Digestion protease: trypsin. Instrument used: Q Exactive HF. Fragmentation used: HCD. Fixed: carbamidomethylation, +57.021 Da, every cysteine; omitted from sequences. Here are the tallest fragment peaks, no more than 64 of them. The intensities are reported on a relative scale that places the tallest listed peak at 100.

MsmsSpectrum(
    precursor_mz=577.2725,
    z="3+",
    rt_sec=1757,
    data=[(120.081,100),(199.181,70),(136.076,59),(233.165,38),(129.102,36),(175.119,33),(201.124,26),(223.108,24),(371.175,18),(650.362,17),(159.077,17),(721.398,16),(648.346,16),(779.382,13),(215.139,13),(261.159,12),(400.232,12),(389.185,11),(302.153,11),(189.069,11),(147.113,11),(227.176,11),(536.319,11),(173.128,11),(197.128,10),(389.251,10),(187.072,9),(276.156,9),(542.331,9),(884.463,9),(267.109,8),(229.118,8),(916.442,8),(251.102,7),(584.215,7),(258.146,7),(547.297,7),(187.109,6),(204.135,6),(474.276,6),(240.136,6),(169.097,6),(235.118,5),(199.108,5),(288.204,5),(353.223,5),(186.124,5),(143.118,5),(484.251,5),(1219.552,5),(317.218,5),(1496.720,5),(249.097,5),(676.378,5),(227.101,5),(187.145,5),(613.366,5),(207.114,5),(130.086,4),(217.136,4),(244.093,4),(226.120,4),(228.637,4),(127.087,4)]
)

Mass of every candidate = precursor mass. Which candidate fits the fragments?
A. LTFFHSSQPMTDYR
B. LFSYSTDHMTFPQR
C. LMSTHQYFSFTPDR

Option B, LFSYSTDHMTFPQR. How many b and y ions match? 2 for A, 8 for B and 1 for C.

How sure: near certain
Fragment matches:
y1	175.119
y3	400.232
y4	547.297
y5	648.346
y6	779.382
y7	916.442
y10	1219.552
b2	261.159
a2	233.165
imm(F)	120.081
imm(Y)	136.076